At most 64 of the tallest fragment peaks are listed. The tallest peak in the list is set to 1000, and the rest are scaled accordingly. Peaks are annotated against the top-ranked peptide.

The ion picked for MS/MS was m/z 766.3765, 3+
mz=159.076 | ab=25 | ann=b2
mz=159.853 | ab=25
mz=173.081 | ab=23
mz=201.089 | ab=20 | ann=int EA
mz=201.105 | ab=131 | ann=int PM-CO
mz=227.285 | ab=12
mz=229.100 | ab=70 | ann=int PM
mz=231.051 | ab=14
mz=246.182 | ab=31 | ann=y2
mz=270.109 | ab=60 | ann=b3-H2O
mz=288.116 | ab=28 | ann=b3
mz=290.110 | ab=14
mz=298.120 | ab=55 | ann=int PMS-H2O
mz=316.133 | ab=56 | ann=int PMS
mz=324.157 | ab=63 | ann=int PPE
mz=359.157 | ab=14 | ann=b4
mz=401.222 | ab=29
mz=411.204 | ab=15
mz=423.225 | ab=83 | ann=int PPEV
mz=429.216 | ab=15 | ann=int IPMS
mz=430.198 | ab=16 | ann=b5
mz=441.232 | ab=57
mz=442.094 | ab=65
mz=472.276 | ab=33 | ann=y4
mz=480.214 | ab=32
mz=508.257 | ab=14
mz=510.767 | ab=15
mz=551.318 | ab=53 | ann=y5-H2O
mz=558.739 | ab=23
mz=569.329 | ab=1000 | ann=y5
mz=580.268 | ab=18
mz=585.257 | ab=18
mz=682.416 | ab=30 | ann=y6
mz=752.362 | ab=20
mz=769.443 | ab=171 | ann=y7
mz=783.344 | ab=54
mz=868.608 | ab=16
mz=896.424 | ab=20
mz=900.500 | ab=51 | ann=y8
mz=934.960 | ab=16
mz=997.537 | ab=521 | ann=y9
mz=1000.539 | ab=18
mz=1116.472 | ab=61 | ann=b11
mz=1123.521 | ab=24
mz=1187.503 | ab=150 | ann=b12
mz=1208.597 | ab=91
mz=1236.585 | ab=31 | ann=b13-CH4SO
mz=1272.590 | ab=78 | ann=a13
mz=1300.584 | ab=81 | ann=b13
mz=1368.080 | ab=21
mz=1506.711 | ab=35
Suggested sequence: GTEAAGAM[Oxidation]FLEAIPMSIPPEVK, carrying a sodium ion in place of a proton (+21.982 Da) at an undetermined site (fairly confident)
Observed mass: 2296.108 Da

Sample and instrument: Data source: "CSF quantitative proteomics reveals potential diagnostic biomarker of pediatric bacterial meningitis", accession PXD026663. Taxon: Homo sapiens. Recorded for this sample: material: cerebrospinal fluid. Digestion protease: trypsin. Instrument: Q Exactive. Peaks come from MaxQuant's processed lists, in which most multiply charged fragments are given as 1+.